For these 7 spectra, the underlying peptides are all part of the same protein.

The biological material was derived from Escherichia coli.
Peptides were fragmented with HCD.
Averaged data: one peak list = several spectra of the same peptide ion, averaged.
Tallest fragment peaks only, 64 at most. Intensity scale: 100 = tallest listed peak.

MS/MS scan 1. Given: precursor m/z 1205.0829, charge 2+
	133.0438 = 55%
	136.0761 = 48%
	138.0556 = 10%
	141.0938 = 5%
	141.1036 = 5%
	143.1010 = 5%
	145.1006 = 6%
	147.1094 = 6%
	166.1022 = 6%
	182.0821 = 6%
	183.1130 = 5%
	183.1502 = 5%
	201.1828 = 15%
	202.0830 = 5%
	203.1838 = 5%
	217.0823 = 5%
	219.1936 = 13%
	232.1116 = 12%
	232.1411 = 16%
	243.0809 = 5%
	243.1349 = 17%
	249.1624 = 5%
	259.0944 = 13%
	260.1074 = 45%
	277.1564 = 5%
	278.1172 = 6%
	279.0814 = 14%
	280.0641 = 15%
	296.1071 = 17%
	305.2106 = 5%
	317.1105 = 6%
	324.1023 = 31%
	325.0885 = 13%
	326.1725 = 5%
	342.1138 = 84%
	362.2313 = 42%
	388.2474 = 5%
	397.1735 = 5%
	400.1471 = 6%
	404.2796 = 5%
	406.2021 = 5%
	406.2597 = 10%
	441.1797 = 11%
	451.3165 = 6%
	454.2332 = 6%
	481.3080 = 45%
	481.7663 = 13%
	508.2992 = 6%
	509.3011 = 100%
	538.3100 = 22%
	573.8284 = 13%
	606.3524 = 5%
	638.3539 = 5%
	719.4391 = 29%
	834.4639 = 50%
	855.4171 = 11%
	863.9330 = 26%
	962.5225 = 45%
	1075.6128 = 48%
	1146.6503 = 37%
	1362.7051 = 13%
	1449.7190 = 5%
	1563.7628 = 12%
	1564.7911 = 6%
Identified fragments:
m/z 182.08: y1
m/z 342.11: y2
m/z 441.18: y3
m/z 362.23: b1
m/z 509.30: b2
m/z 606.35: b3
m/z 719.44: b4
m/z 834.46: b5
m/z 962.52: b6
m/z 1075.61: b7
m/z 1146.65: b8
m/z 1362.71: b10
m/z 1449.72: b11
m/z 1563.76: b12
m/z 324.10: y2-H2O
m/z 481.31: a2
m/z 202.08: SN internal
m/z 217.08: TD internal
m/z 232.11: VC(+57.02)-CO internal
m/z 243.13: LE internal
m/z 249.16: YL-CO internal
m/z 260.11: VC(+57.02) internal
m/z 277.16: YL internal
m/z 278.12: NY internal
m/z 317.11: DSN internal
m/z 326.17: PID internal
m/z 406.20: YLE internal
m/z 454.23: PIDQ internal
m/z 638.35: PIDQLA internal
m/z 133.04: imm C(cam)
m/z 136.08: imm Y
m/z 305.21: intact tag
m/z 1564.79: b12 13C
Suggested sequence: (+304.21)-GFPIDQLATDSNYLEVC(+57.02)Y (confidence 99%)

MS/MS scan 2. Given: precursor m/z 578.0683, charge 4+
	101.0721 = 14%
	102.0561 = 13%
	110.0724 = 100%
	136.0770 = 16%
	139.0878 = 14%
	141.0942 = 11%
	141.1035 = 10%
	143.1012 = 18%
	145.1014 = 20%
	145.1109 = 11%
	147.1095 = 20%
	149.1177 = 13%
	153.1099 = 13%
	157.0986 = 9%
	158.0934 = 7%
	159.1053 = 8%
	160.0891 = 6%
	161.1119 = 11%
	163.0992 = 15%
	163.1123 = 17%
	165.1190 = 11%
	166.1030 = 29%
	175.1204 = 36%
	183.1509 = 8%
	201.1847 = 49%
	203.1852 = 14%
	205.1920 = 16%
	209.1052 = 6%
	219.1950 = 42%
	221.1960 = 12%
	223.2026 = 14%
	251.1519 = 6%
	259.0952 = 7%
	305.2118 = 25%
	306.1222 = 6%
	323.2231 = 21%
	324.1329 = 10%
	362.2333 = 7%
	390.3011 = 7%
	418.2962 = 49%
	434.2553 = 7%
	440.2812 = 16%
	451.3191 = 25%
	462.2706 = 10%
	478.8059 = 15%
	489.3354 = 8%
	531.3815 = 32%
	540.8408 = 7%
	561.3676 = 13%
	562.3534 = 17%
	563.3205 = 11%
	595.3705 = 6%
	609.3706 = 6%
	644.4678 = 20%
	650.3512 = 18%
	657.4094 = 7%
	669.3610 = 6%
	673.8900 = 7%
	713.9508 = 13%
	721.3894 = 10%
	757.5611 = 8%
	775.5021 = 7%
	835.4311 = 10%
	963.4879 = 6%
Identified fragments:
m/z 175.12: y1
m/z 462.27: y4
m/z 563.32: y5
m/z 650.35: y6
m/z 721.39: y7
m/z 835.43: y8
m/z 963.49: y9
m/z 418.30: b1
m/z 531.38: b2
m/z 644.47: b3
m/z 757.56: b4
m/z 540.84: b7^2
m/z 609.37: b8^2
m/z 673.89: b9^2
m/z 158.09: y1-NH3
m/z 390.30: a1
m/z 324.13: HAD internal
m/z 101.07: imm Q
m/z 102.06: imm E
m/z 110.07: imm H
m/z 305.21: intact tag
Suggested sequence: (+304.21)-ILILHADHEQNASTSTVR (confidence 99%)

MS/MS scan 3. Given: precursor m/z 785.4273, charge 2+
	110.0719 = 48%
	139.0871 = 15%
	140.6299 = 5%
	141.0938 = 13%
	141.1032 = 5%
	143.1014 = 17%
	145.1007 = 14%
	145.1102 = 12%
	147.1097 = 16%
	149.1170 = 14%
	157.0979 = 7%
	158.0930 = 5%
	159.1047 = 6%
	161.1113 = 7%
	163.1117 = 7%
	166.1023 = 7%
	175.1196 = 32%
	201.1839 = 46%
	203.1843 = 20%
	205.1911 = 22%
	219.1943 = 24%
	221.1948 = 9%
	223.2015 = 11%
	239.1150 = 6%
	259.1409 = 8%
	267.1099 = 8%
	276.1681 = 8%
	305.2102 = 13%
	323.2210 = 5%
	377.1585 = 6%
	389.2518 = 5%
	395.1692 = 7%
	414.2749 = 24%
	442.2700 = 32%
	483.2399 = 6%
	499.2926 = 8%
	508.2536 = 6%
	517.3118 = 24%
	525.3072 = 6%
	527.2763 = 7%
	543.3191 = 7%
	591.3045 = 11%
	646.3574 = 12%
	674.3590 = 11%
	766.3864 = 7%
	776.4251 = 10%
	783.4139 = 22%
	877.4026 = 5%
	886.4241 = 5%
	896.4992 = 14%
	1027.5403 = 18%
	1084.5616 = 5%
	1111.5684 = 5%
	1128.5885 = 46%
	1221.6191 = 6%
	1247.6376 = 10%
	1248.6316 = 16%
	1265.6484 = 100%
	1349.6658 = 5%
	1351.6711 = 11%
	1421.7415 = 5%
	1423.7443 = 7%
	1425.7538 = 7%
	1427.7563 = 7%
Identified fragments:
m/z 175.12: y1
m/z 276.17: y2
m/z 389.25: y3
m/z 517.31: y4
m/z 646.36: y5
m/z 783.41: y6
m/z 896.50: y7
m/z 1027.54: y8
m/z 1128.59: y9
m/z 442.27: b1
m/z 543.32: b2
m/z 674.36: b3
m/z 527.28: b6^2
m/z 591.30: b7^2
m/z 158.09: y1-NH3
m/z 259.14: y2-NH3
m/z 766.39: y6-NH3
m/z 1111.57: y9-NH3
m/z 525.31: b2-H2O
m/z 414.27: a1
m/z 776.43: precursor-H2O^2
m/z 239.12: HE-CO internal
m/z 267.11: HE internal
m/z 377.16: HEQ-H2O internal
m/z 395.17: HEQ internal
m/z 483.24: TMIH internal
m/z 508.25: IHEQ internal
m/z 110.07: imm H
m/z 305.21: intact tag
Suggested sequence: (+304.21)-HTMIHEQITR (confidence 99%)

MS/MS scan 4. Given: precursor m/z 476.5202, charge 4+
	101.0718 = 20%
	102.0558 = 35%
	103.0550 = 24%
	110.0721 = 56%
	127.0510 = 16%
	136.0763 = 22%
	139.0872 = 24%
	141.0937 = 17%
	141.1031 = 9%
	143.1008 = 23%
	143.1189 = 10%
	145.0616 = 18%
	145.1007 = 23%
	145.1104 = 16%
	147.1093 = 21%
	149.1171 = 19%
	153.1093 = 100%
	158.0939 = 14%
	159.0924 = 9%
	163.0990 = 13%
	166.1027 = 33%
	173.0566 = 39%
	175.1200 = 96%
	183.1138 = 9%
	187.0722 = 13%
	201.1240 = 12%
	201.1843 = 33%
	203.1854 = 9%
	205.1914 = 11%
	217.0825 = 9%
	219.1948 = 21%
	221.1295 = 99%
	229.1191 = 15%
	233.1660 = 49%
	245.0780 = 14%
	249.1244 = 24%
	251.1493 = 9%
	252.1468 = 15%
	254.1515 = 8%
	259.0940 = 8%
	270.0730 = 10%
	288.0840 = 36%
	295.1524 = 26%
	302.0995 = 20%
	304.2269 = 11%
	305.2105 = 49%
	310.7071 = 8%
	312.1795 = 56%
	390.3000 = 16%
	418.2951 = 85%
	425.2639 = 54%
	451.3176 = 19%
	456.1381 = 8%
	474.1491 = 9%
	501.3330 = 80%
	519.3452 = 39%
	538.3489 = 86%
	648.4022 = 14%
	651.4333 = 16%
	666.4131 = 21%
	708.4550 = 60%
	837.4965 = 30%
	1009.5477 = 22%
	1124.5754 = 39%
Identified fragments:
m/z 175.12: y1
m/z 312.18: y2
m/z 425.26: y3
m/z 538.35: y4
m/z 651.43: y5
m/z 708.46: y6
m/z 837.50: y7
m/z 1009.55: y9
m/z 1124.58: y10
m/z 418.30: b1
m/z 519.35: b2
m/z 666.41: b3
m/z 158.09: y1-NH3
m/z 295.15: y2-NH3
m/z 501.33: b2-H2O
m/z 648.40: b3-H2O
m/z 390.30: a1
m/z 145.06: DG-CO internal
m/z 173.06: DG internal
m/z 187.07: EG internal
m/z 201.12: ID-CO internal
m/z 217.08: DE-CO internal
m/z 221.13: TF-CO internal
m/z 229.12: ID internal
m/z 245.08: DE internal
m/z 249.12: TF internal
m/z 251.15: LH internal
m/z 288.08: DGD internal
m/z 302.10: GDE internal
m/z 102.06: imm E
m/z 110.07: imm H
m/z 305.21: intact tag
Suggested sequence: (+304.21)-ITFIDGDEGILLHR (confidence 99%)

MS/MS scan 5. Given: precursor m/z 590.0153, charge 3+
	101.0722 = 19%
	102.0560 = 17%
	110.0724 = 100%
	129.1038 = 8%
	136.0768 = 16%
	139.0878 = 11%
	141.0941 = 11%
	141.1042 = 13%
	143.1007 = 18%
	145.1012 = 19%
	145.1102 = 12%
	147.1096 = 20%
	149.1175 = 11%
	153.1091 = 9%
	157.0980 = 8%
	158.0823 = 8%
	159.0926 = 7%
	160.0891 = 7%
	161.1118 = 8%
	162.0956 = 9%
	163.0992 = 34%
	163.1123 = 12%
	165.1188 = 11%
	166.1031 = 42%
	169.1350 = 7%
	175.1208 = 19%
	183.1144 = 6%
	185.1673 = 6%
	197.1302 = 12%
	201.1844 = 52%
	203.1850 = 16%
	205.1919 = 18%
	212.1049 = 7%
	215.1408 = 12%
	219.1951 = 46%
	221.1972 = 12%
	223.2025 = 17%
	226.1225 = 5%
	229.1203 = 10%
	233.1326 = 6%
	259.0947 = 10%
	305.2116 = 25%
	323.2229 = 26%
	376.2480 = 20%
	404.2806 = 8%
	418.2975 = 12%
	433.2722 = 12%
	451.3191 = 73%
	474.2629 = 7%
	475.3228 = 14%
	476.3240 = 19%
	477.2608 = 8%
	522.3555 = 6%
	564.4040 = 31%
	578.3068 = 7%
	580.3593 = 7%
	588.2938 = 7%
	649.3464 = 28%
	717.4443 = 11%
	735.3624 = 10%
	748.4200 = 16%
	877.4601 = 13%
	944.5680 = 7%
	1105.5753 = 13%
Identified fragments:
m/z 451.32: y1
m/z 564.40: y2
m/z 477.26: b2
m/z 578.31: b3
m/z 649.35: b4
m/z 748.42: b5
m/z 877.46: b6
m/z 1105.58: b8
m/z 102.06: imm E
m/z 305.21: intact tag
Suggested sequence: (+304.21)-GDTAVELDVLK(+304.21) (confidence 99%)

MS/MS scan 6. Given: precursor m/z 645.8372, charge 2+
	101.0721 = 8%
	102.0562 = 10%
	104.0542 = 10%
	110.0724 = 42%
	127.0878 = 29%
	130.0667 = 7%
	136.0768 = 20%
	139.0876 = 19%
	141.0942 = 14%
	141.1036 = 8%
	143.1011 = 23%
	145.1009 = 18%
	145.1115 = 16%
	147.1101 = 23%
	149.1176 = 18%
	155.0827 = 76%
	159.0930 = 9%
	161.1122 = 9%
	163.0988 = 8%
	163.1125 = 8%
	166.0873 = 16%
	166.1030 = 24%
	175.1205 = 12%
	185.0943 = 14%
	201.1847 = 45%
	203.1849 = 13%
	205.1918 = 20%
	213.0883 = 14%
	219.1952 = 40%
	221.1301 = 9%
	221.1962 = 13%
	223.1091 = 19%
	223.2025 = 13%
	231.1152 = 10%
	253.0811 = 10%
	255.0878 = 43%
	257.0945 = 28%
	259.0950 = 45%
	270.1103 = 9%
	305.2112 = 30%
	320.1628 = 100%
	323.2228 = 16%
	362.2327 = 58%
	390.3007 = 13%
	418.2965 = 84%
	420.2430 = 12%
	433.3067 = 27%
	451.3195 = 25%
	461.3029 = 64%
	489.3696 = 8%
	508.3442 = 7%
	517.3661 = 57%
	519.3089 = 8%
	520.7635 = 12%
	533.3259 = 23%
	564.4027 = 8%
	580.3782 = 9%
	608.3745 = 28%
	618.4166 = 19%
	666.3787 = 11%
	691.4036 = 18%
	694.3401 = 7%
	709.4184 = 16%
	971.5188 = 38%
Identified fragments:
m/z 166.09: y1
m/z 223.11: y2
m/z 320.16: y3
m/z 362.23: b1
m/z 461.30: b2
m/z 608.37: b3
m/z 709.42: b4
m/z 971.52: b6
m/z 433.31: a2
m/z 580.38: a3
m/z 270.11: DPG internal
m/z 305.21: intact tag
Suggested sequence: (+304.21)-GVFTFDPGF (confidence 99%)

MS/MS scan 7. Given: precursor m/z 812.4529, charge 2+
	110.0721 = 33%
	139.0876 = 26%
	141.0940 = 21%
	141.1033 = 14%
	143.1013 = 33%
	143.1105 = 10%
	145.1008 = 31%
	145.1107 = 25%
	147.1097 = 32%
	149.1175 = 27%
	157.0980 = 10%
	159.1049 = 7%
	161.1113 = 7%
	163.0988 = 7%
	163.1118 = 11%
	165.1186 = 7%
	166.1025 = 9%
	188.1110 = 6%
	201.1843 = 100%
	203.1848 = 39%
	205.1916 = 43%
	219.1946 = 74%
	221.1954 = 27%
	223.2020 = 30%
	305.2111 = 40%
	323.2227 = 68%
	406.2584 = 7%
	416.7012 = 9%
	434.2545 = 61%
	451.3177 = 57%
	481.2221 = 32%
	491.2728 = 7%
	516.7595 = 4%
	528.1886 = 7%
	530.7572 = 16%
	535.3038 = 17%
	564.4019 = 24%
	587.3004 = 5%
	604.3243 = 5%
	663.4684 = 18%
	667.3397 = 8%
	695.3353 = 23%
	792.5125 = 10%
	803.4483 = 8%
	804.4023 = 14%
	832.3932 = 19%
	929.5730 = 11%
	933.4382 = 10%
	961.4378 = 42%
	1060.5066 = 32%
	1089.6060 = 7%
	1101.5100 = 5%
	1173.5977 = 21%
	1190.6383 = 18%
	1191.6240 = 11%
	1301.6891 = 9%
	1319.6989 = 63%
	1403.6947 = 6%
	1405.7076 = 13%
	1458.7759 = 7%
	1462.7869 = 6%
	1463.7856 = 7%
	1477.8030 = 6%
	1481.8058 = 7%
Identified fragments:
m/z 451.32: y1
m/z 564.40: y2
m/z 663.47: y3
m/z 792.51: y4
m/z 929.57: y5
m/z 1089.61: y6
m/z 434.25: b1
m/z 535.30: b2
m/z 695.34: b3
m/z 832.39: b4
m/z 416.70: b4^2
m/z 961.44: b5
m/z 481.22: b5^2
m/z 1060.51: b6
m/z 530.76: b6^2
m/z 1173.60: b7
m/z 587.30: b7^2
m/z 406.26: a1
m/z 667.34: a3
m/z 804.40: a4
m/z 933.44: a5
m/z 803.45: precursor-H2O^2
m/z 528.19: TC(+57.02)HE internal
m/z 110.07: imm H
m/z 305.21: intact tag
Suggested sequence: (+304.21)-ETC(+57.02)HEVLK(+304.21) (confidence 99%)

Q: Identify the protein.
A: Citrate synthase (gltA, P0ABH7).

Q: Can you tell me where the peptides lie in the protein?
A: GDTAVELDVLK (12-22), GVFTFDPGF (39-47), ITFIDGDEGILLHR (57-70), GFPIDQLATDSNYLEVCY (71-88), HTMIHEQITR (111-120), ILILHADHEQNASTSTVR (223-240), ETCHEVLK (321-328).

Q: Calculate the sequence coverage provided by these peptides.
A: 21% coverage, from 88 of 427 residues.